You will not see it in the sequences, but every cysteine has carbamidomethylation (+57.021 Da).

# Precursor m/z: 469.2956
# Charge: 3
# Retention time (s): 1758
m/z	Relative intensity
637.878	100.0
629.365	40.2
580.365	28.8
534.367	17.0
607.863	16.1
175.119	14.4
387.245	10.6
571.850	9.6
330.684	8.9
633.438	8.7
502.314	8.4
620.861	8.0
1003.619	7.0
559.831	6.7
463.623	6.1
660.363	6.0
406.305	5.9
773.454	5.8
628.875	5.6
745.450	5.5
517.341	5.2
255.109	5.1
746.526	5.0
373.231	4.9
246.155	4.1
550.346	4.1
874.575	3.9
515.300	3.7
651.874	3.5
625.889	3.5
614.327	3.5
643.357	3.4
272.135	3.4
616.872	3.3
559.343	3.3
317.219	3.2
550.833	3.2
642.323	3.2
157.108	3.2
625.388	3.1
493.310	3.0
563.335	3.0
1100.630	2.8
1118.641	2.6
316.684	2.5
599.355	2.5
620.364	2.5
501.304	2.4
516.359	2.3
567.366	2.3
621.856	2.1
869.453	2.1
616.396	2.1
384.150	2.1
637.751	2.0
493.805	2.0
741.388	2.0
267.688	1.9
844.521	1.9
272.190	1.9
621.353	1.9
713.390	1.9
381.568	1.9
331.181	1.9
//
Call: [Dimethyl:2H(4)]-VDREQLVQK[Dimethyl:2H(4)]AR, 90%
Calculated mass: 1404.8653 Da
Share of listed intensity explained: 77%
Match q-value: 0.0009
Source protein: 14-3-3 protein gamma (Ywhag, P61982)
Position in protein: 2-12
Organism: Mus musculus
Observed mass: 1404.865 Da
Ion assignments:
175.119	y1
246.155	y2
406.305	y3
534.367	y4
267.688	y4^2+
633.438	y5
317.219	y5^2+
746.526	y6
874.575	y7
1003.619	y8
502.314	y8^2+
580.365	y9^2+
387.245	y9^3+
637.878	y10^2+
660.363	b5
330.684	b5^2+
773.454	b6
157.108	y1-H2O
516.359	y4-H2O
517.341	y4-NH3
616.396	y5-NH3
493.310	y8-H2O^2+
493.805	y8-NH3^2+
628.875	y10-H2O^2+
629.365	y10-NH3^2+
571.850	b9-H2O^2+
607.863	b10-NH3^2+
745.450	a6
463.623	parent-NH3^3+
272.135	internal-DR

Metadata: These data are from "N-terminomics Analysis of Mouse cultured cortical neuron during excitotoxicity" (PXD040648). organism=Mus musculus. Digestion of the proteins employed trypsin. MS2 spectra: HCD, acquired on LTQ Orbitrap.